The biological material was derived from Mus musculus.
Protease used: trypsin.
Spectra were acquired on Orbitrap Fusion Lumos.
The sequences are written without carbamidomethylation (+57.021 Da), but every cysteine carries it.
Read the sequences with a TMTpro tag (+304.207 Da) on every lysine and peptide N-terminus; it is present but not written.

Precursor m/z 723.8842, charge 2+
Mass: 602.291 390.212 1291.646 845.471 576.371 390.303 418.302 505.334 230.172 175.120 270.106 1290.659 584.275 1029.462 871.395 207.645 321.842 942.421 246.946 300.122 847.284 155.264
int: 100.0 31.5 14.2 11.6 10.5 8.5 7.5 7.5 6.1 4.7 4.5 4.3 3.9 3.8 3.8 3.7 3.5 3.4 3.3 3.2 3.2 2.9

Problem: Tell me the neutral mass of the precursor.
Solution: 1445.754 Da = 2 × (m/z − 1.00728).

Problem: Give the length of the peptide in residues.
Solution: Peptide length = 12 residues.

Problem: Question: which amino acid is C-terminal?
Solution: Arginine [R].

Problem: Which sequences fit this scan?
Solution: ISAPGDPDSAGR 99%

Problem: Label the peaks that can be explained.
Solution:
mz,ion
175.120,y1
300.122,PDS internal
390.212,y4
390.303,a1
418.302,b1
505.334,b2
576.371,b3
584.275,y6-18
602.291,y6
845.471,b6
871.395,y9
942.421,y10
1029.462,y11